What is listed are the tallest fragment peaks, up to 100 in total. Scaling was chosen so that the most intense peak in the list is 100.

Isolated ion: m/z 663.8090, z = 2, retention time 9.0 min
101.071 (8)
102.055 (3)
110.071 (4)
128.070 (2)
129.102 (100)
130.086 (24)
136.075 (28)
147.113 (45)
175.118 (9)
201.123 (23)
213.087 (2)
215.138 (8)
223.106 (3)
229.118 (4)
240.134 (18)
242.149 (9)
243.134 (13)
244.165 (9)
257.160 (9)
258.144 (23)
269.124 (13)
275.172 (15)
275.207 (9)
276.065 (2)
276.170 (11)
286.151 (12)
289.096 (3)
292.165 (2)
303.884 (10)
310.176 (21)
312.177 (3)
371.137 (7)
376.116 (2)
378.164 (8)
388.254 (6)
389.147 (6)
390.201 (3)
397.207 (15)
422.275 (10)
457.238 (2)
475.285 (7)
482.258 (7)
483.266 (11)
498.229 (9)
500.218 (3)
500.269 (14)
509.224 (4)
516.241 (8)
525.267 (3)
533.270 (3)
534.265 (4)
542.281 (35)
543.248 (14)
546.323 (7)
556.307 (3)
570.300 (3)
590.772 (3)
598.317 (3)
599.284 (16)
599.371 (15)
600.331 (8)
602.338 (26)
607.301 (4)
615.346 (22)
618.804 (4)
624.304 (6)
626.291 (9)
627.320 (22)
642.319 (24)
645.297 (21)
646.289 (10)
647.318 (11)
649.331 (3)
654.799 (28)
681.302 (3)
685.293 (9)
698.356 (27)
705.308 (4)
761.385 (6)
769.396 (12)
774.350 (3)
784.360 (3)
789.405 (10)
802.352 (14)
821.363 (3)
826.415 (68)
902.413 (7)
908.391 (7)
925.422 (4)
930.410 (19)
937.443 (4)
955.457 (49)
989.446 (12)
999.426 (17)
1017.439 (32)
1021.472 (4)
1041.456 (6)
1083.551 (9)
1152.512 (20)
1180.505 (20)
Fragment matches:
147.113: y1
310.176: y2
397.207: y3
525.267: y4
685.293: y5
784.360: y6
1041.456: y8
599.284: y9(2+)
286.151: b2
543.248: b4
642.319: b5
802.352: b6
930.410: b7
1017.439: b8
509.224: b8(2+)
1180.505: b9
129.102: y1-18
130.086: y1-17
292.165: y2-18
590.772: y9-17(2+)
269.124: b2-17
624.304: b5-18
999.426: b8-18
500.218: b8-18(2+)
102.055: a1
774.350: a6
902.413: a7
989.446: a8
1152.512: a9
654.799: precursor-18(2+)
371.137: int. EVC(+57.02)-18
389.147: int. EVC(+57.02)
101.071: imm(Q)
136.075: imm(Y)
Rank 1: Q(+0.98)RQEVC(+57.02)QSYK (0.99)
PTMs: deamidation on Q1 and carbamidomethylation on C6; Molecular formula: C54H87N17O20S; Precursor mass error: +0.0 ppm; Cleavages seen: 8 of 9; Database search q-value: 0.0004; Neutral mass: 1325.603 Da

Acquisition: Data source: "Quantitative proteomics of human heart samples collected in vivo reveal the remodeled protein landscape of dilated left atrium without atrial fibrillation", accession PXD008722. The specimen is from Homo sapiens. The sample: material: right atrium biopsy; clinical group: mitral valve regurgitation; fraction: 7. The proteins had been digested by trypsin. Spectra were recorded on Q Exactive using HCD fragmentation.